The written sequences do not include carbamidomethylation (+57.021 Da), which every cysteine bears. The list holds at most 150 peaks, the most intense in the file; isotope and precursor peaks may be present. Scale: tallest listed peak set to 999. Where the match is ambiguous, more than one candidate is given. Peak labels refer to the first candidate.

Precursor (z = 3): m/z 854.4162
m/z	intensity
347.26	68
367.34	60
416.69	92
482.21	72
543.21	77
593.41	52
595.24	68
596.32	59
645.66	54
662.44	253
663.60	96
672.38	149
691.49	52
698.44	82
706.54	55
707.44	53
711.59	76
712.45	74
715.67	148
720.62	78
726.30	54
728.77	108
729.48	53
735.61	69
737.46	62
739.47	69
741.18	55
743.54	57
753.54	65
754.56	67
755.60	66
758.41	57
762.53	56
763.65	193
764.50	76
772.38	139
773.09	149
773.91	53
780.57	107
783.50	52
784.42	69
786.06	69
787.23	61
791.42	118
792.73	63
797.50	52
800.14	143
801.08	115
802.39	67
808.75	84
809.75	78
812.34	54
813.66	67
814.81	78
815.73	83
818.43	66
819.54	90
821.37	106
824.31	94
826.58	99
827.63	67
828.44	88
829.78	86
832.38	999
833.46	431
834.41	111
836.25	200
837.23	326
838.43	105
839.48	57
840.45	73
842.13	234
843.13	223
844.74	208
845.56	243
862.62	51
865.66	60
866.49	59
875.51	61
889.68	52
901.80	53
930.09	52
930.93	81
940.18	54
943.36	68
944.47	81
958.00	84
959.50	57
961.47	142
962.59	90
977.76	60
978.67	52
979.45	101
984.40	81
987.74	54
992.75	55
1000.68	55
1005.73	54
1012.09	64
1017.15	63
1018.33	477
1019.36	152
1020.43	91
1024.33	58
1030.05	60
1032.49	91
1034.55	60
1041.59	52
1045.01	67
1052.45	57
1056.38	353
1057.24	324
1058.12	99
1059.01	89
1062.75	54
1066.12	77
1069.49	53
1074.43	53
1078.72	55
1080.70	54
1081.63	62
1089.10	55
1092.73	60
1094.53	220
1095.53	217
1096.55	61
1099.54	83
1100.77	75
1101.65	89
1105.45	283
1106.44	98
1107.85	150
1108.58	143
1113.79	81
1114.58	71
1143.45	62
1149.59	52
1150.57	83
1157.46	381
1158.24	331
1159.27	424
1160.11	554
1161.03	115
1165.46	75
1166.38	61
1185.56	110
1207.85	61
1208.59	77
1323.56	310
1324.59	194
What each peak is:
m/z 347.26: y3 +TAR
m/z 832.38: y7
m/z 416.69: y7^2
m/z 961.47: y8 +E
m/z 1018.33: y9 +G
m/z 1105.45: y10 +S
m/z 698.44: b6
m/z 812.34: b7 +N
m/z 1056.38: b9 +ML
m/z 1185.56: b10 +E
m/z 672.38: b12^2 +TG
m/z 728.77: b13^2 +L
m/z 772.38: b14^2 +S
m/z 1107.85: b20^2
m/z 833.46: y7+i
m/z 962.59: y8+i
m/z 1019.36: y9+i
m/z 1106.44: y10+i
Candidates, best first:
* ERDIALNMLETGLSGEPCEVTAR (high, 99%)
Modified residues: only the fixed ones | Monoisotopic mass: 2560.2261 Da | Intensity explained: 23% | Bonds covered: 10 of 22 | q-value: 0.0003 | Precursor neutral mass: 2560.227 Da

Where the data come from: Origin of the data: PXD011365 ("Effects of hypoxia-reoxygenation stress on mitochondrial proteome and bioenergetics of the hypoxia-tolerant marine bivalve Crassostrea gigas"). Sample: Magallana gigas. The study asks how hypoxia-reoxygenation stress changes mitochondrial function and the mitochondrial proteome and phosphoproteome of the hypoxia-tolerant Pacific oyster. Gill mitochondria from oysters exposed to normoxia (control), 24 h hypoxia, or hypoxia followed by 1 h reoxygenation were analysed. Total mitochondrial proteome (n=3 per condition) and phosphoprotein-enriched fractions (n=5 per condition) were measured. Experimental condition: material: gill mitochondria; extract: phosphoprotein-enriched mitochondrial proteins. Digestion: trypsin. These are CID spectra. Fragment m/z values are accurate only to about 0.5.